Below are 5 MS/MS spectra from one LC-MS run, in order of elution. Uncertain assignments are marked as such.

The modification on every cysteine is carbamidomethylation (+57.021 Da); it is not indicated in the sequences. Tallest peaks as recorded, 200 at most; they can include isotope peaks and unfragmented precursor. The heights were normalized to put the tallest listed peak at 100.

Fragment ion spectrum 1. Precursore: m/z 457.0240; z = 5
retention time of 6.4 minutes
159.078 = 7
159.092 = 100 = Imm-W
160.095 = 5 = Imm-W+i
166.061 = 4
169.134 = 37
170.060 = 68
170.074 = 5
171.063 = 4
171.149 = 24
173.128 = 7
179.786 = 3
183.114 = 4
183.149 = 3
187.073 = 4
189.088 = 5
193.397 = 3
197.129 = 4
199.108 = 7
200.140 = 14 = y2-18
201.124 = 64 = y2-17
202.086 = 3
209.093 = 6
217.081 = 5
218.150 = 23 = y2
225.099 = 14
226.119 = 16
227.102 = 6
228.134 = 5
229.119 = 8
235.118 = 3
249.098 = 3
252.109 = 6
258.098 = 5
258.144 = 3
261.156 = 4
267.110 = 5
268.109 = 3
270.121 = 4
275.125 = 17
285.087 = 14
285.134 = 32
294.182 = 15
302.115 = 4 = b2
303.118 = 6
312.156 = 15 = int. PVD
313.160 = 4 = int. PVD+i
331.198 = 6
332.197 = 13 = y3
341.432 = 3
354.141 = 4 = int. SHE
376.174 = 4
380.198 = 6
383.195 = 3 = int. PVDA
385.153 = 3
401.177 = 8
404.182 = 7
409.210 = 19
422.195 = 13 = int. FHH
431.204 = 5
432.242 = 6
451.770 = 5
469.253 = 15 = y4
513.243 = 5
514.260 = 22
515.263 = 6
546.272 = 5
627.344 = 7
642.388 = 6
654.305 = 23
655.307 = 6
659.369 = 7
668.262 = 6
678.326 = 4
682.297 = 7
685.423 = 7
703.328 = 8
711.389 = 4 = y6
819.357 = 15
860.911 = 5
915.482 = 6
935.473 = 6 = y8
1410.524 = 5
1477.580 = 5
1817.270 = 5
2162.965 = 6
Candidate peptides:
- WDIFHHPVDAQSHEIHNKA, probability 0.90

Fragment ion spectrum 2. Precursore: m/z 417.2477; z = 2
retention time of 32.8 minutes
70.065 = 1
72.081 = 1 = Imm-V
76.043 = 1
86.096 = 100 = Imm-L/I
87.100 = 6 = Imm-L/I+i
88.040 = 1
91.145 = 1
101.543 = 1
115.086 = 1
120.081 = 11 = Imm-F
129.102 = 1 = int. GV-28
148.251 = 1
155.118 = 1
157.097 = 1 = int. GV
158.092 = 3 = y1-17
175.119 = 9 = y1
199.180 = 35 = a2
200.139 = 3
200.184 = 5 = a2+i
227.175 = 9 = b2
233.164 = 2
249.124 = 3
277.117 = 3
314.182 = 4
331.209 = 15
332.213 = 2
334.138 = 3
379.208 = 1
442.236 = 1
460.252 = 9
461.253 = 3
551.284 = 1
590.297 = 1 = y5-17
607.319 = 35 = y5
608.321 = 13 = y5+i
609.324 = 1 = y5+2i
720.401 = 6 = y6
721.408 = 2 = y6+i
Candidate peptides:
- LLEGVFR, probability 0.55

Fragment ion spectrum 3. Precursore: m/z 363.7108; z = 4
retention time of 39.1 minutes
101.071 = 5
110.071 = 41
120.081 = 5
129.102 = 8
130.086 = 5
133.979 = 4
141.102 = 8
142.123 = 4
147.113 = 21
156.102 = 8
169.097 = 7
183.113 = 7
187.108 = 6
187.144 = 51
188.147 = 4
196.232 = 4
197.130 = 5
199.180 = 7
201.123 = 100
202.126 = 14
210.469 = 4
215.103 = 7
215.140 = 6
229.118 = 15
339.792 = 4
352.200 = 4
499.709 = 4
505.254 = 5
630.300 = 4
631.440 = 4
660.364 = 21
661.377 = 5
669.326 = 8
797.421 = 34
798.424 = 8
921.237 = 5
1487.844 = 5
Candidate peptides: unidentified

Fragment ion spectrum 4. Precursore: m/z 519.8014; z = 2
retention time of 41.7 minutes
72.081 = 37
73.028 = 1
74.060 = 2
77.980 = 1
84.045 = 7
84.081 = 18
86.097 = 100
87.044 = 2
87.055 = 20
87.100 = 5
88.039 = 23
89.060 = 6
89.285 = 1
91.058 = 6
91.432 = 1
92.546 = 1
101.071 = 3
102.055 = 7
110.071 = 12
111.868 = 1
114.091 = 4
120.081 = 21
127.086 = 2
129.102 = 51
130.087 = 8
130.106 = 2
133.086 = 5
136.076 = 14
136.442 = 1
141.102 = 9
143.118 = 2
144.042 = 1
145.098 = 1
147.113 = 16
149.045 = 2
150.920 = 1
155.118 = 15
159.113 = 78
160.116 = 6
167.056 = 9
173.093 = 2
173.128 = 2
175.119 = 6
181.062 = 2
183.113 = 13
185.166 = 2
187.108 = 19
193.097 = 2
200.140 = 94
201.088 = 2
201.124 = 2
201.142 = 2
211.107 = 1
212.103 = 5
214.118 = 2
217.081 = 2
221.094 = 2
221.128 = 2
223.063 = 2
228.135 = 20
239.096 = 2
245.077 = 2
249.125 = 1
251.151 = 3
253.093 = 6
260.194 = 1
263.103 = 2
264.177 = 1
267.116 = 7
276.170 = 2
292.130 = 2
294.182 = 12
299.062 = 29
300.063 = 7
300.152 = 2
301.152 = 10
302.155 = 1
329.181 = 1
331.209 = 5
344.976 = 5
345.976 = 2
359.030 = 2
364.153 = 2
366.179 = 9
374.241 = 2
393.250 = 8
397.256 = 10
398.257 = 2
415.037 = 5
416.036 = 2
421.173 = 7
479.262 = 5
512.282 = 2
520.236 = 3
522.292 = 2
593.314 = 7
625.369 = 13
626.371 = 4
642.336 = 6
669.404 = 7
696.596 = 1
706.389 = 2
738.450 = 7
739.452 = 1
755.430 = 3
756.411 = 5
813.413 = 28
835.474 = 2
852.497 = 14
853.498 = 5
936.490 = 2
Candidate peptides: no peptide assigned

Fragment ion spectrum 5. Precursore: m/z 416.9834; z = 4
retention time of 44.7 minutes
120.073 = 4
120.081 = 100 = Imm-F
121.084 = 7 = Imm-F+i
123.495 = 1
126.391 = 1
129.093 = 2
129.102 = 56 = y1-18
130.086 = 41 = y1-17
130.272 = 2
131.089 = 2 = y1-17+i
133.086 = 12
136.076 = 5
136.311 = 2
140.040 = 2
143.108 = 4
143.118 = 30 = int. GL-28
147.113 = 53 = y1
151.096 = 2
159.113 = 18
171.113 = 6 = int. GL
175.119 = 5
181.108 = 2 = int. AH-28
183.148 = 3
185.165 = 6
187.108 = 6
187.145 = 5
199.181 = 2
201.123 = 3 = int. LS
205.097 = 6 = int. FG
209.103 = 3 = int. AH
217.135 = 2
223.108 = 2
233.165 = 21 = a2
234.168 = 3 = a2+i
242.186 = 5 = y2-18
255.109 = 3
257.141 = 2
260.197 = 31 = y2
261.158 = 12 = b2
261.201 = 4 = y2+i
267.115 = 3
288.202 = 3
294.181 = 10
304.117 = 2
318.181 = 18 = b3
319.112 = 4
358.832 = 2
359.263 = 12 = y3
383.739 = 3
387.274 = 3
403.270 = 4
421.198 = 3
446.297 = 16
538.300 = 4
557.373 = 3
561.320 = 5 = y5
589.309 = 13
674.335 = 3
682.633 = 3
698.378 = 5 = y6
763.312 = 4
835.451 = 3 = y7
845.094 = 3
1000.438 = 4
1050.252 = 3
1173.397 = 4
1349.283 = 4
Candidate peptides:
- IFGLLSQAHHSDVLK, probability 0.98

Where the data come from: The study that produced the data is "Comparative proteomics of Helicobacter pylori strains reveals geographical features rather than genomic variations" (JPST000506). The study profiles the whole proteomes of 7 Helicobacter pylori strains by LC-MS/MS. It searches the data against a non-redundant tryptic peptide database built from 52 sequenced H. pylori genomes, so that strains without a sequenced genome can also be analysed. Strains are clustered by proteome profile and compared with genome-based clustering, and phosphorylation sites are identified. The sample: organism: Helicobacter pylori. Enzyme used for proteolysis: trypsin.